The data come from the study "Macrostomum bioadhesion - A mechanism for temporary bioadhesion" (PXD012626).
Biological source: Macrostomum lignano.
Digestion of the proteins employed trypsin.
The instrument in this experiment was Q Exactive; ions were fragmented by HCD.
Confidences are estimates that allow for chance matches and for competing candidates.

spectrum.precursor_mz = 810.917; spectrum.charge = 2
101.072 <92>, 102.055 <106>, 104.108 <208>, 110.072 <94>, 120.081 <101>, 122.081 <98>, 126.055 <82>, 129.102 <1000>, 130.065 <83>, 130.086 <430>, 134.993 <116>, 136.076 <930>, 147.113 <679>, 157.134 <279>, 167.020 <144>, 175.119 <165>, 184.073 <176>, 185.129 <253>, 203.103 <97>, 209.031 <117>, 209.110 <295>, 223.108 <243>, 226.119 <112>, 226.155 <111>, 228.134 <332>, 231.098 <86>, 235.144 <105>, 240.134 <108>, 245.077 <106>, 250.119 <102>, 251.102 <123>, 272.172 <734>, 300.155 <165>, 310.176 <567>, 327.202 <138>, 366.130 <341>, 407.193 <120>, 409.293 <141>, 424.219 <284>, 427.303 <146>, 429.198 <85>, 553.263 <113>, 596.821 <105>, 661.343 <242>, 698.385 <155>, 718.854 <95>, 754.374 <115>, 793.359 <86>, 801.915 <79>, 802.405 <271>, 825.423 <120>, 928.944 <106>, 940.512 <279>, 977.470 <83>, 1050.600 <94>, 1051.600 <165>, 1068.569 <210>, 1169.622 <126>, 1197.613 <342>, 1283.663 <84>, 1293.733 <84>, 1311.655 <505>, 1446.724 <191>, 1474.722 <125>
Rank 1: LADELRLEQENYK (99%)
Modifications: none; Molecular formula: C70H113N19O25; Intensity explained: 60%; Order not shown by the fragments: L5-R6, L7-E8
Peak annotations: 147.113 y1, 310.176 y2, 424.219 y3, 553.263 y4, 596.821 y9(2+), 661.343 y10(2+), 718.854 y11(2+), 754.374 y12(2+), 185.129 b2, 300.155 b3, 429.198 b4, 698.385 b6, 940.512 b8, 1068.569 b9, 1197.613 b10, 1311.655 b11, 1474.722 b12, 129.102 y1-H2O, 130.086 y1-NH3, 407.193 y3-NH3, 157.134 a2, 1169.622 a10, 1283.663 a11, 1446.724 a12, 801.915 precursor-H2O(2+), 802.405 precursor-NH3(2+), 245.077 internal-DE, 101.072 Q immonium, 102.055 E immonium, 136.076 Y immonium